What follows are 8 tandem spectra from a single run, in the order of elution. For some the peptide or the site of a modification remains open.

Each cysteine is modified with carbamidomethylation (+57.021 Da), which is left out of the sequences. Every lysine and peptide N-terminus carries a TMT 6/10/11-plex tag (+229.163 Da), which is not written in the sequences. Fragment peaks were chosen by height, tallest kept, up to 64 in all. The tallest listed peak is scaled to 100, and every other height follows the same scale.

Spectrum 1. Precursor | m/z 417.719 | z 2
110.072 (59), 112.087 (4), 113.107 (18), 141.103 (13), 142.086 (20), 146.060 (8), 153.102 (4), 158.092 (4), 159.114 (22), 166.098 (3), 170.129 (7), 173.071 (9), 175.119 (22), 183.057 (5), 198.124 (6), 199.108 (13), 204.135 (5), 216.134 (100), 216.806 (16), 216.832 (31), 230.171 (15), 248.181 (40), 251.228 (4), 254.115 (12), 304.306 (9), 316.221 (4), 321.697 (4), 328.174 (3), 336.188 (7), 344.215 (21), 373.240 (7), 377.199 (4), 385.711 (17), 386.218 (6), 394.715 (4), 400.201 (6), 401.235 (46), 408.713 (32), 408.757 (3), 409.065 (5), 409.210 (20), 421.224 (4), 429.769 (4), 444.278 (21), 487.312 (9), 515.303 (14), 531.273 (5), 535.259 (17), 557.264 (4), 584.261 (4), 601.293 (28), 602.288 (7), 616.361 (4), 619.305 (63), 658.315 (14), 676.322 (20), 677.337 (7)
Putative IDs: unassigned

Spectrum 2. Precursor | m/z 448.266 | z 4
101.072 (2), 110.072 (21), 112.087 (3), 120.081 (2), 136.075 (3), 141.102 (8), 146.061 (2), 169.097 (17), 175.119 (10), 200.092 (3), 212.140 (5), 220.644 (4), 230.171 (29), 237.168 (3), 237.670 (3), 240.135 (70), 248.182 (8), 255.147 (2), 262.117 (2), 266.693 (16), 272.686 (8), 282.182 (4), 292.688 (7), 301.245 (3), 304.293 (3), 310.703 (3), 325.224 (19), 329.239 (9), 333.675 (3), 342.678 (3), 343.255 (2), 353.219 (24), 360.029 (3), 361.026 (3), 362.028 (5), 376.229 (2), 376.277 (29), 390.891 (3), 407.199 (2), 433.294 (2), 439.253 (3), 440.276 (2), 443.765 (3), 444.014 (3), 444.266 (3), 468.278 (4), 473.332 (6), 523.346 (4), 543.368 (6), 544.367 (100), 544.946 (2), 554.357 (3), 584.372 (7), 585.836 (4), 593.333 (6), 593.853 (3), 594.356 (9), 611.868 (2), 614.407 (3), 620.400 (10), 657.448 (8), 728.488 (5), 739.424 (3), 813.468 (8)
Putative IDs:
- THTDEKPFK (leaning)
Peak annotations:
y1: 376.277
cleaved tag: 230.171
imm. H: 110.072
y3: 620.400
b2: 468.278
y2: 523.346
b6(2+): 585.836
parent-NH3(4+): 444.014
b4(2+): 342.678
b6(3+): 390.891
b4-H2O(2+): 333.675
y3(2+): 310.703
parent-NH3(4+) iso1: 444.266
parent-H2O(4+): 443.765
imm. F: 120.081
b5(2+): 407.199

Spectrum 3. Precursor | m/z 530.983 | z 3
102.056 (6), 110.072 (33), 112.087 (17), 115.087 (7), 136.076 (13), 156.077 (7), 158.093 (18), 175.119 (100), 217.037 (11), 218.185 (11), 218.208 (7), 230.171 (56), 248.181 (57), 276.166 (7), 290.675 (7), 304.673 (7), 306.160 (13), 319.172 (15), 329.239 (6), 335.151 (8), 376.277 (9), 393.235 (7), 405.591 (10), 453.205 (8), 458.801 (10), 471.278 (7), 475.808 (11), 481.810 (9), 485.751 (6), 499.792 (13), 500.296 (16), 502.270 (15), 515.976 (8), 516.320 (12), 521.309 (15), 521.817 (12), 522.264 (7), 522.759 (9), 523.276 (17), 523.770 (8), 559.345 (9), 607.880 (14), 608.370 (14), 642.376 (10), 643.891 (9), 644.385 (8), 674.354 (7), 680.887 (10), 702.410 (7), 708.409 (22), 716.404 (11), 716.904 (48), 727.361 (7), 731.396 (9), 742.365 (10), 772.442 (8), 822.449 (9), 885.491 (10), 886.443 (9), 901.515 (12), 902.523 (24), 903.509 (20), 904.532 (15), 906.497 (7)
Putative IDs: unknown

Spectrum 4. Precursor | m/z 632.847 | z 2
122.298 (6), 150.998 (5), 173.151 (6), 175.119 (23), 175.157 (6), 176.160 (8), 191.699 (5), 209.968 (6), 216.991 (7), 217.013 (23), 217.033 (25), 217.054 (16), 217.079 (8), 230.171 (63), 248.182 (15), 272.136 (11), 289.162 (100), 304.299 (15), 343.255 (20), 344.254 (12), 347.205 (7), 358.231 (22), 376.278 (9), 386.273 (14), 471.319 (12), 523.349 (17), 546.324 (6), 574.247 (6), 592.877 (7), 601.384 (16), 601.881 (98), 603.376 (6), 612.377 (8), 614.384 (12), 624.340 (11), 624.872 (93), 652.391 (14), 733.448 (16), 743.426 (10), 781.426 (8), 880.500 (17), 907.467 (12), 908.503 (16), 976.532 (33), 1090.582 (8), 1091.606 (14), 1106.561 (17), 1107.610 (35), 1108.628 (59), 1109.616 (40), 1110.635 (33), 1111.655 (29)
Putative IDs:
- QLYVQDNR (leaning)
Peak annotations:
y2: 289.162
cleaved tag: 230.171
b6: 976.532
y1: 175.119
b1: 358.231
b4: 733.448
b2: 471.319
y7: 907.467
y2-NH3: 272.136
parent-NH3(2+): 624.340
b7: 1090.582

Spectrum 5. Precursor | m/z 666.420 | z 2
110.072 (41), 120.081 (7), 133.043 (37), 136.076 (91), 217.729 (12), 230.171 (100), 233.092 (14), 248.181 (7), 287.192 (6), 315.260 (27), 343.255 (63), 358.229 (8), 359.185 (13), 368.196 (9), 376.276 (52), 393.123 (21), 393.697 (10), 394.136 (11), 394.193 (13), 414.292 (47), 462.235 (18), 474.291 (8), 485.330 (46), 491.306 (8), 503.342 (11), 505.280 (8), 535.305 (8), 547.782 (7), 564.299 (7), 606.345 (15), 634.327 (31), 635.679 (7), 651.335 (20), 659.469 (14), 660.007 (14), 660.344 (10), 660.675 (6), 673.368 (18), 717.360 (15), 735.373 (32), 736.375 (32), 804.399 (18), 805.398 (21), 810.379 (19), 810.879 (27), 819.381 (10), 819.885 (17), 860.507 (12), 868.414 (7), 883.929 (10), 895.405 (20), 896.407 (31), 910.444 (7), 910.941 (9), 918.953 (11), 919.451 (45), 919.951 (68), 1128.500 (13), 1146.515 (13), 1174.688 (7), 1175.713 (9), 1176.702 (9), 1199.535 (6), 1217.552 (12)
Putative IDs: unknown

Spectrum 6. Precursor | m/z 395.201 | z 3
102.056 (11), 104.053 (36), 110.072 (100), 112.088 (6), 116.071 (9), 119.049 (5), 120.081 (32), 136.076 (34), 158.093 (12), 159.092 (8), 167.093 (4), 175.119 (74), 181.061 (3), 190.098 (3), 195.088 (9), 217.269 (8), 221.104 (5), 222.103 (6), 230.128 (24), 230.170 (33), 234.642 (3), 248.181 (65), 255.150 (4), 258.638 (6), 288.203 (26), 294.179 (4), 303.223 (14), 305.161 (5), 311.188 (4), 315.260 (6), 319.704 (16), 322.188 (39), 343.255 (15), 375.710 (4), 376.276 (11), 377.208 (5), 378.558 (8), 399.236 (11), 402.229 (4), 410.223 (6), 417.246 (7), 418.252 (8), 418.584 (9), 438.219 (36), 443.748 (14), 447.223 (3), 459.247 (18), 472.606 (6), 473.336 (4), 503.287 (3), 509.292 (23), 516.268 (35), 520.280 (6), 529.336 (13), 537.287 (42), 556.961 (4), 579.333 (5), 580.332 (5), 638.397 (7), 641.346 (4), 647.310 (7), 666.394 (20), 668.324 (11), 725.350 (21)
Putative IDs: unidentified

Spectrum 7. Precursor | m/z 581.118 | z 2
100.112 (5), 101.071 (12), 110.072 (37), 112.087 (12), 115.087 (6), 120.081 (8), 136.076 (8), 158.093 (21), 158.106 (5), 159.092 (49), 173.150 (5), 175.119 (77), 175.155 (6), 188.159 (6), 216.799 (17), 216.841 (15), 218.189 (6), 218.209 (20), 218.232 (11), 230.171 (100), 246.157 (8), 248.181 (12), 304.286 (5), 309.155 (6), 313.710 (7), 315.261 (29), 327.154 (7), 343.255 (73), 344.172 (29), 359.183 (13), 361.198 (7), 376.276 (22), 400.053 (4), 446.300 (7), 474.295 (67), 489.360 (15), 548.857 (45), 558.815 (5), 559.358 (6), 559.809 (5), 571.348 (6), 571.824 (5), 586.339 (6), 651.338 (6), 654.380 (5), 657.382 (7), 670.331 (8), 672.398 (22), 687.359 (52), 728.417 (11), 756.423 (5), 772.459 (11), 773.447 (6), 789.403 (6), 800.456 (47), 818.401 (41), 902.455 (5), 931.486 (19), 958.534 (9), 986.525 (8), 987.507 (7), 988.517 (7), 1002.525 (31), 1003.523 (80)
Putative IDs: unassigned

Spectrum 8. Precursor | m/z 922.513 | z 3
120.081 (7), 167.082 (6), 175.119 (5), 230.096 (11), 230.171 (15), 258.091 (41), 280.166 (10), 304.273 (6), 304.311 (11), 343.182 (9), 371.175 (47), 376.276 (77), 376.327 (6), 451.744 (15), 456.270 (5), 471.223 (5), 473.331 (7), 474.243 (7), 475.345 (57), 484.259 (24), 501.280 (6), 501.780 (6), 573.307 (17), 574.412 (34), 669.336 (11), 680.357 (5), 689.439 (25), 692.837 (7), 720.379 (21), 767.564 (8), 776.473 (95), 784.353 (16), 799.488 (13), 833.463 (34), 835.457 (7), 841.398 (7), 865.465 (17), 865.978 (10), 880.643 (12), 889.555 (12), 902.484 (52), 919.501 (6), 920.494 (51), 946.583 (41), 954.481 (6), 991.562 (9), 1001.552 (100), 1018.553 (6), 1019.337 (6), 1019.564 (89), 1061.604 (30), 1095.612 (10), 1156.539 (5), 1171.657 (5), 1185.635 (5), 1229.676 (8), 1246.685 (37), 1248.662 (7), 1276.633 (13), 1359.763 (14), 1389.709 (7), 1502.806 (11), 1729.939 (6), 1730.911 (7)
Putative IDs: no reliable match

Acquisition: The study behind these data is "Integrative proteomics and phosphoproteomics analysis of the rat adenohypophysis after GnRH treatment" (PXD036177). Source organism: Rattus norvegicus. Conditions of this sample: material: adenohypophysis; multiplexed conditions: negative control and GnRH (gonadorelin) treated. The proteins were cleaved with trypsin. Data were collected with HCD fragmentation on Q Exactive HF.